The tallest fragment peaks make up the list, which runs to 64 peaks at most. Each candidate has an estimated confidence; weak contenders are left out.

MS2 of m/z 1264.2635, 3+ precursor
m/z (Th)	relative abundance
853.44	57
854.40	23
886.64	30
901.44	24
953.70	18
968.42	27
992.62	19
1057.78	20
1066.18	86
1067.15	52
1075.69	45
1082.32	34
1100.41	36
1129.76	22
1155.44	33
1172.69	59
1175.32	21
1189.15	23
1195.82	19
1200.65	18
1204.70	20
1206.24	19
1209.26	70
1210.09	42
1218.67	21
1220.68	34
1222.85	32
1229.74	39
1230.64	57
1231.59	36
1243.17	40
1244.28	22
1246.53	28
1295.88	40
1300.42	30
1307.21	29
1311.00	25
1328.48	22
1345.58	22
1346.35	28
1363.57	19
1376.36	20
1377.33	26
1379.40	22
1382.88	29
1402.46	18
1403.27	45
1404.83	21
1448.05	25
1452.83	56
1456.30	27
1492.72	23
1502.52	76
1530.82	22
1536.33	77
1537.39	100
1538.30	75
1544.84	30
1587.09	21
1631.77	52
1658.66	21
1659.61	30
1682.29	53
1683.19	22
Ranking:
  TPEVTC[Carbamidomethyl]VVVDVSQEDPEVQ[Deamidated]FNWYVDGVEVHNAK at M+1, uncertain, 50%
  TPEVTC[Carbamidomethyl]VVVDVSQ[Deamidated]EDPEVQFNWYVDGVEVHNAK at M+1, uncertain, 40%
Protein match: Immunoglobulin heavy constant gamma 4 (IGHG4, P01861); Location: 136-168; Species: Homo sapiens
Peaks accounted for under the best match:
- y8, 853.44
- y9 +D, 968.42
- y11 +YV, 1230.64
- y13 +NW, 1530.82
- y16(2+) +VQ[Deamidated]F, 953.70
- y22(2+), 1295.88
- y23(2+) +V, 1345.58
- y24(2+) +D, 1403.27
- y25(2+) +V, 1452.83
- y26(2+) +V, 1502.52
- y28(2+) +C[Carbamidomethyl]V, 1631.77
- y29(2+) +T, 1682.29
- b10, 1100.41
- b15, 1658.66
- b18(2+) +PEV, 992.62
- y8 M+1, 854.40
- y11 M+1, 1231.59

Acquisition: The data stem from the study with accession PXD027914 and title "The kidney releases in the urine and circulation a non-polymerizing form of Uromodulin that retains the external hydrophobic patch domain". Sample from Homo sapiens. Recorded for this sample: method: Orbitrap Fusion Lumos, trypsin digest, CID. Proteins were digested with trypsin. Which fragmentation method? CID. MS2 resolution: low (0.5 m/z tolerance).